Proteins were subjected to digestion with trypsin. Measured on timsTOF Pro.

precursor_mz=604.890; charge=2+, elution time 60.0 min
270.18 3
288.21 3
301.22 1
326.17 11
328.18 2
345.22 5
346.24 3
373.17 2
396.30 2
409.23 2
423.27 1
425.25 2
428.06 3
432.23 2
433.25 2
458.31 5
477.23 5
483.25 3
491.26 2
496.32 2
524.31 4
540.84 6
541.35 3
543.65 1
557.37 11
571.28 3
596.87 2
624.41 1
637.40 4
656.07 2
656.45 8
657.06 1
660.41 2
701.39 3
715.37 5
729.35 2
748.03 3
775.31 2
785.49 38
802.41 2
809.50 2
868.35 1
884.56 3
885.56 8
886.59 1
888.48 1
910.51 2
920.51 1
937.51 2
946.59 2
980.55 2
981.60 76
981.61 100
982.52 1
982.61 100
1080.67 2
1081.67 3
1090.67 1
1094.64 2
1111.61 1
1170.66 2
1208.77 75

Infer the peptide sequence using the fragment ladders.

A precursor at m/z 604.890 with charge 2+ means a neutral mass of 1207.765 Da.

y series | from C-terminus | start H2O + H+ (19.018):
y2 288.21: +269.19 = tentatively L/I + R, order unknown
y3 345.22: +57.01 = G
y4 458.31: +113.09 = L/I
y5 557.37: +99.06 = V
y6 656.45: +99.08 = V
y7 785.49: +129.04 = E
y8 884.56: +99.07 = V
y9 981.61: +97.05 = P
y10 1080.67: +99.06 = V
Last y ion to MH+: 128.10 = K

So far the sequence reads KVPVEVVLG{269.19}, with masses in place of the unread parts. L = Leu or Ile.

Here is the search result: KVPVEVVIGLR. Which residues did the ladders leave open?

The gap of 269.19 is LR, calculated 269.185.
The peptide's calculated mass is 1207.765 Da.

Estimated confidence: confident
Peak assignments: y2 +LR at 288.21 | y3 +G at 345.22 | y4 +I at 458.31 | y5 +V at 557.37 | y6 +V at 656.45 | y7 +E at 785.49 | y8 +V at 884.56 | y9 +P at 981.61 | y10 +V at 1080.67 | y10++ at 540.84 | p at 1208.77 | internal VIG at 270.18 | internal PVE at 326.17 | internal PVEVV at 524.31 | y9 13C at 982.61 | y10 13C at 1081.67